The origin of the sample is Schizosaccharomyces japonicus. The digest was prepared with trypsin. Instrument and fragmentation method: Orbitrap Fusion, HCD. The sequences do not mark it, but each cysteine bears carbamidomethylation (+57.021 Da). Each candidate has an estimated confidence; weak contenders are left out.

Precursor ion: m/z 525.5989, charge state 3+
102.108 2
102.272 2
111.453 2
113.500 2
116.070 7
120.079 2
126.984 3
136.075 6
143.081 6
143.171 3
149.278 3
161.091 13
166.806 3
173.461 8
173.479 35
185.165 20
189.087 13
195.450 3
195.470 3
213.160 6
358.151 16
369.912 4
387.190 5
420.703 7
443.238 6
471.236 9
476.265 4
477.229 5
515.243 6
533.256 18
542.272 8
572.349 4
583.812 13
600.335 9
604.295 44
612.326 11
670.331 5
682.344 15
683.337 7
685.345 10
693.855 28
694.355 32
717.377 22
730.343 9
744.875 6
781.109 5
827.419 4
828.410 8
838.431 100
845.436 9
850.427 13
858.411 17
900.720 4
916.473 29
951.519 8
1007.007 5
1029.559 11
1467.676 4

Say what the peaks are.
- y4, 533.256
- y5, 604.295
- y6, 717.377
- y7, 845.436
- y8, 916.473
- y9, 1029.559
- y10(2+), 583.812
- y11(2+), 612.326
- y12(2+), 693.855
- b2, 189.087
- b8, 858.411
- y3-NH3, 387.190
- y4-H2O, 515.243
- y7-H2O, 827.419
- y7-NH3, 828.410
- y12-NH3(2+), 685.345
- b8-H2O(2+), 420.703
- a2, 161.091
- int(YGH), 358.151
- int(YGHI), 471.236
- imm(Y), 136.075
- y12(2+)+i, 694.355

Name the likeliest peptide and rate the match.
- STYGHIAQLAEQEK: 99%